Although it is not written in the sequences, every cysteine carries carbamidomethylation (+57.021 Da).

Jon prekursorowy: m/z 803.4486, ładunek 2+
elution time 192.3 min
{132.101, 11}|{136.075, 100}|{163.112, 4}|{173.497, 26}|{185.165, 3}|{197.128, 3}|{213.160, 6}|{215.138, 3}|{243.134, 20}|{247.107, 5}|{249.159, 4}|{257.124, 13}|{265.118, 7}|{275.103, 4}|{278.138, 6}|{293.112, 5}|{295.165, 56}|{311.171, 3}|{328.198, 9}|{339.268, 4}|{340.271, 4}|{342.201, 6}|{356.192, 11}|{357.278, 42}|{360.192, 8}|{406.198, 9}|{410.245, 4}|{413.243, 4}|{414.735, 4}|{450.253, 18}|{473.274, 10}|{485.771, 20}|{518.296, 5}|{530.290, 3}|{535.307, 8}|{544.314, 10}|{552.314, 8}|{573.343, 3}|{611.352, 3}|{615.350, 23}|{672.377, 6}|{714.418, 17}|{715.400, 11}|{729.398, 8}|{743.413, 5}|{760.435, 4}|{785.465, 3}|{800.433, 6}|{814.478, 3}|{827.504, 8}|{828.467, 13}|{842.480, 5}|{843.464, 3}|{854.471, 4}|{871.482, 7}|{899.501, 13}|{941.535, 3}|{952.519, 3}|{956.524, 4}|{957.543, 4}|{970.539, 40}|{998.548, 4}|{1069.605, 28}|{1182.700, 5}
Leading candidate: VGAGAPVYLAAVLEYL
Reliability: confident
Elemental formula: C77H120N16O21
Monoisotopic mass: 1604.8814 Da
Error: +0.8 ppm
Cleavages seen: 9 of 15
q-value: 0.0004
Order not fixed by the main ion series: V1-A5, P6-V7, Y8-L9
Annotation: 136.075 imm. Y, 295.165 y2, 970.539 b11, 1069.605 b12, 615.350 internal-PVYLAA, 243.134 internal-LE, 257.124 internal-GAGA, 828.467 b9, 899.501 b10, 132.101 y1, 356.192 b5, 544.314 internal-PVYLA, 473.274 internal-PVYL, 406.198 y3-H2O, 328.198 a5, 360.192 internal-PVY, 552.314 b7, 265.118 internal-EY-CO, 342.201 internal-VLE, 213.160 internal-VL, 1182.700 b13, 293.112 internal-EY, 275.103 internal-EY-H2O, 760.435 y7-H2O, 952.519 b11-H2O, 185.165 internal-VL-CO, 215.138 internal-LE-CO, 197.128 internal-PV

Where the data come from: The origin of the sample is Mus musculus. Enzymatic digestion was performed using trypsin. Measured on Orbitrap Fusion Lumos (HCD).